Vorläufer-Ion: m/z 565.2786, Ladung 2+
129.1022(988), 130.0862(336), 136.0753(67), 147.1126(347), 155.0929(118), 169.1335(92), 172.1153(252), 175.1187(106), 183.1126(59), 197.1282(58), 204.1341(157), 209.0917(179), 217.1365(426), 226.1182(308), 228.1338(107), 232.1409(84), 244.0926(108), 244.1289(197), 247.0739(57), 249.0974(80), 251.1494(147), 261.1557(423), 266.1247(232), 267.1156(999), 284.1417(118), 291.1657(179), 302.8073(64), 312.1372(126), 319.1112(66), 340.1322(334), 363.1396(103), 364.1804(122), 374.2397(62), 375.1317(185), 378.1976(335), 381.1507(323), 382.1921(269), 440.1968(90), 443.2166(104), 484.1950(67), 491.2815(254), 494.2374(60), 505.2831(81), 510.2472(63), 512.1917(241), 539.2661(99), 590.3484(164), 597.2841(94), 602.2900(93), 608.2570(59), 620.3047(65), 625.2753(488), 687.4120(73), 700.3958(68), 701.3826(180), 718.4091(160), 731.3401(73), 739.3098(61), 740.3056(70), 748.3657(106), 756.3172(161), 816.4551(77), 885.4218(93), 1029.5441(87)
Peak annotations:
* 147.1126 = y1
* 261.1557 = y2
* 374.2397 = y3
* 505.2831 = y4
* 620.3047 = y5
* 748.3657 = y6
* 885.4218 = y7
* 443.2166 = y7 2+
* 382.1921 = b3
* 510.2472 = b4
* 625.2753 = b5
* 756.3172 = b6
* 129.1022 = y1-H2O
* 130.0862 = y1-NH3
* 244.1289 = y2-NH3
* 602.2900 = y5-H2O
* 731.3401 = y6-NH3
* 364.1804 = b3-H2O
* 217.1365 = a2
* 597.2841 = a5
* 375.1317 = int. QDM
* 381.1507 = int. HQD
* 494.2374 = int. LHQD
* 512.1917 = int. HQDM
Possible sequences:
* MLHQDMINK (confidence 99%)
Modified residues: none
Monoisotopic mass: 1128.5420 Da
Explained intensity: 47%
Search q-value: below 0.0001
Species: Proteus mirabilis
Neutral mass: 1128.543 Da

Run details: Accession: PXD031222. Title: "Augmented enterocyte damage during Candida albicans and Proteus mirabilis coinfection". The study's record names Candida albicans and Proteus mirabilis HI4320. Digestion: trypsin. The measurements were made on Q Exactive HF.